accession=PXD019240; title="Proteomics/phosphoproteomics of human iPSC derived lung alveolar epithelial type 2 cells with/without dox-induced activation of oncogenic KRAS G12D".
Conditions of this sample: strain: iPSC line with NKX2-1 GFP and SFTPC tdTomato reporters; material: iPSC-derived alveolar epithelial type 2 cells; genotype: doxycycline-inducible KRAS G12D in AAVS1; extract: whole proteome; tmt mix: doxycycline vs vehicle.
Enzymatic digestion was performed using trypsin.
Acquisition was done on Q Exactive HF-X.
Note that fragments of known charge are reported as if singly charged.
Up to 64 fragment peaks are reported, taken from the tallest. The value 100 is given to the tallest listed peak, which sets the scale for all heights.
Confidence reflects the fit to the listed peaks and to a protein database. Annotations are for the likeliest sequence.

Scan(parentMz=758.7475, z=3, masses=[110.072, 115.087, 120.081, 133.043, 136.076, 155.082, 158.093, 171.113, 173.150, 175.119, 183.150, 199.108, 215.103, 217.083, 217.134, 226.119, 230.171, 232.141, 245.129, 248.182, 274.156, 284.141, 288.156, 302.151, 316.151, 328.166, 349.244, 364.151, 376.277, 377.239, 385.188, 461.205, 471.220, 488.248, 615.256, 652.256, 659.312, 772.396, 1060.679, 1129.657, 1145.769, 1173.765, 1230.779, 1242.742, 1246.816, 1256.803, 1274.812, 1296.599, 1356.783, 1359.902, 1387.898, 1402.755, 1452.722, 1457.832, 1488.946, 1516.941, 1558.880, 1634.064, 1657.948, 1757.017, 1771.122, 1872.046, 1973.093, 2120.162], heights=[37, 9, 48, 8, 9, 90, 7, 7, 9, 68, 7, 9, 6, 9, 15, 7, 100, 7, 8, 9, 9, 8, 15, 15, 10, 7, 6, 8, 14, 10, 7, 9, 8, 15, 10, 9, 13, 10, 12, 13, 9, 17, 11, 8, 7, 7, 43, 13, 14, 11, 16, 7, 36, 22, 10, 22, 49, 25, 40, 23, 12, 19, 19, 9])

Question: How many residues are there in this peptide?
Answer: It contains 19 residues.

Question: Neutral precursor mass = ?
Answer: It comes to 2273.221 Da, via (m/z − 1.00728) × 3.

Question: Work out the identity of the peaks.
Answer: imm(F) (120.081), b2 (155.082), y1-NH3 (158.093), internal LG (171.113), y1 (175.119), internal PT (199.108), internal DV (215.103), internal TD (217.083), internal PF-CO (217.134), whole tag (230.171), internal PF (245.129), a3 (274.156), b3-H2O (284.141), b3 (302.151), internal TDV (316.151), internal FTD (364.151), b4-H2O (385.188), internal PFTD (461.205), y4-NH3 (471.220), y4 (488.248), y6 (659.312), y7 (772.396), y8 (1129.657), y9 (1242.742), y10 (1356.783), y11 (1457.832), y12 (1558.880), y13 (1657.948), y14 (1757.017), y15 (1872.046), y16 (1973.093), y17 (2120.162)

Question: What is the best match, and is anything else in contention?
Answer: GPFTDVVTTNLK(tmt)LGNPTDR, 99%